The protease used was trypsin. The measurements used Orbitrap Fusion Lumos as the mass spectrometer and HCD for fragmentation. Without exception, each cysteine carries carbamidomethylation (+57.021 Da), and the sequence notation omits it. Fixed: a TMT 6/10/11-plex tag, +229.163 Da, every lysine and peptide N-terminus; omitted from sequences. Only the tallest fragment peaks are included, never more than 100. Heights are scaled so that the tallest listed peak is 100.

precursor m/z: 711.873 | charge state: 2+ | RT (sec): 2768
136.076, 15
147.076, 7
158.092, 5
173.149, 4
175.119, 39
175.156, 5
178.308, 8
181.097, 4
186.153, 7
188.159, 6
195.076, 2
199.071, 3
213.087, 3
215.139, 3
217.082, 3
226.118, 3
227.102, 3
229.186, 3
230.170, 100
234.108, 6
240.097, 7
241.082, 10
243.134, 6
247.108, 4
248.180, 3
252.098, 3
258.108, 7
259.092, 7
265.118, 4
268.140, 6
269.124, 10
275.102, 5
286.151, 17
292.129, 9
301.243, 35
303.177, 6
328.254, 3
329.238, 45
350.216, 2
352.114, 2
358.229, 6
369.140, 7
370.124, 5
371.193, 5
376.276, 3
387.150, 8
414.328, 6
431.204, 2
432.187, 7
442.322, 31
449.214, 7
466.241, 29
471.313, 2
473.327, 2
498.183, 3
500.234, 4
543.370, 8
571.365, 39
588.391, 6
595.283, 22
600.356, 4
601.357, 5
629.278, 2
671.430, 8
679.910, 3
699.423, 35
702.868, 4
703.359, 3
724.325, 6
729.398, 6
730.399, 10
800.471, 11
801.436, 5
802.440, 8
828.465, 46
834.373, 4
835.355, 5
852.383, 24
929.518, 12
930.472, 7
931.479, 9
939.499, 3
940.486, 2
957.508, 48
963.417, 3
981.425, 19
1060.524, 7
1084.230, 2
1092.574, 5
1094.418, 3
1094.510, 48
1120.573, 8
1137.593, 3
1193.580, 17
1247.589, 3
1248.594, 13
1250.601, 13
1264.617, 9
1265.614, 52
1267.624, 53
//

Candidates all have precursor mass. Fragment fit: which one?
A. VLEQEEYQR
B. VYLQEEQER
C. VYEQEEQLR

A
b and y ions matched: 15 for A, 3 for B and 3 for C.

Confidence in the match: 99%
Ions assigned:
mz,ion
136.076,Imm-Y
158.092,y1-NH3
175.119,y1
215.139,int. LE-CO
230.170,whole tag
240.097,int. EQ-H2O
241.082,int. EE-H2O
243.134,int. LE
258.108,int. EQ
259.092,int. EE
286.151,y2-NH3
292.129,int. YQ
301.243,a1
303.177,y2
329.238,b1
369.140,int. EQE-H2O
371.193,int. LEQ
387.150,int. EQE
414.328,a2
442.322,b2
449.214,y3-NH3
466.241,y3
500.234,int. LEQE
543.370,a3
571.365,b3
595.283,y4
671.430,a4
699.423,b4
702.868,prec-H2O 2+
703.359,prec-NH3 2+
724.325,y5
800.471,a5
828.465,b5
834.373,y6-H2O
835.355,y6-NH3
852.383,y6
929.518,a6
939.499,b6-H2O
940.486,b6-NH3
957.508,b6
963.417,y7-H2O
981.425,y7
1092.574,a7
1094.510,y8
1120.573,b7